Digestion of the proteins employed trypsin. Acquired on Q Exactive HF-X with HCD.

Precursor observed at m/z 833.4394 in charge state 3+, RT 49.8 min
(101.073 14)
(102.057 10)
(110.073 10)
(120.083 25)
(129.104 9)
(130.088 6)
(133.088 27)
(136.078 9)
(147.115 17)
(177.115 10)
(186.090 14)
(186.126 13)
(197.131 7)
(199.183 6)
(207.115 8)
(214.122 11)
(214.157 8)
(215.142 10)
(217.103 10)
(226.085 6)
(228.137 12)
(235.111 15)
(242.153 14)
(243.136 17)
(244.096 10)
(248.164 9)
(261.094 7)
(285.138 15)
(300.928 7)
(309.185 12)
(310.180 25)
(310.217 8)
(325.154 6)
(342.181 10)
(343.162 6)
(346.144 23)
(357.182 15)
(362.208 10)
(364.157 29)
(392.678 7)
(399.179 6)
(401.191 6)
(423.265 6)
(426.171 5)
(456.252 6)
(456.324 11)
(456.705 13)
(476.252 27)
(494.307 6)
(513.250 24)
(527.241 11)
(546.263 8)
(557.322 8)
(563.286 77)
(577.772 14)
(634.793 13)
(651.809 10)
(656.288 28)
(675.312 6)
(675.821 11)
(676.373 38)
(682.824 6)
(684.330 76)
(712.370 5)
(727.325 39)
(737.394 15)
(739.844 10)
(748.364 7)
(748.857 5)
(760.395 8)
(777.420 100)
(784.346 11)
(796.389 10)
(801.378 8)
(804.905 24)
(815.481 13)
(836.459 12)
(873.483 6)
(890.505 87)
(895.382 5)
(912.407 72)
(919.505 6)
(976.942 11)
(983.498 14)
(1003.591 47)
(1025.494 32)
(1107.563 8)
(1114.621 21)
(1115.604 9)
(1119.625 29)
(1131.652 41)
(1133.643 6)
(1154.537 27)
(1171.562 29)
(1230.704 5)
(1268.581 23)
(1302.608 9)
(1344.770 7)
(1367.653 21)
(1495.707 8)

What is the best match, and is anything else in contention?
{"HFNQEAGQLENVQLITISNNTK": 0.99}

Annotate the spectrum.
147.115 is y1+, 248.164 is y2+, 362.208 is y3+, 476.252 is y4+, 563.286 is y5+, 676.373 is y6+, 777.420 is y7+, 890.505 is y8+, 1003.591 is y9+, 1131.652 is y10+, 1344.770 is y12+, 285.138 is b2+, 399.179 is b3+, 527.241 is b4+, 656.288 is b5+, 727.325 is b6+, 784.346 is b7+, 392.678 is b7++, 912.407 is b8+, 456.705 is b8++, 1025.494 is b9+, 513.250 is b9++, 1154.537 is b10+, 577.772 is b10++, 1268.581 is b11+, 634.793 is b11++, 1367.653 is b12+, 684.330 is b12++, 1495.707 is b13+, 748.364 is b13++, 804.905 is b14++, 129.104 is y1-H2O+, 130.088 is y1-NH3+, 546.263 is y5-NH3+, 760.395 is y7-NH3+, 873.483 is y8-NH3+, 1114.621 is y10-NH3+, 557.322 is y10-H2O++, 895.382 is b8-NH3+, 675.821 is b12-NH3++, 739.844 is b13-NH3++, 796.389 is b14-NH3++, 186.090 is int(GQ), 186.126 is int(NV-CO), 197.131 is int(IT-H2O), 214.122 is int(NV), 214.157 is int(QL-CO), 215.142 is int(IT), 226.085 is int(EN-H2O), 228.137 is int(VQ), 242.153 is int(QL), 243.136 is int(LE), 244.096 is int(EN), 342.181 is int(NVQ), 357.182 is int(LEN), 456.252 is int(LENV), 101.073 is imm Q, 102.057 is imm E, 110.073 is imm H, 120.083 is imm F

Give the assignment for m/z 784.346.
At m/z 784.346 the ion is b7+, which denotes the first 7 residues (HFNQEAG), charge 1+.

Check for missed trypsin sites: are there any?
None were missed.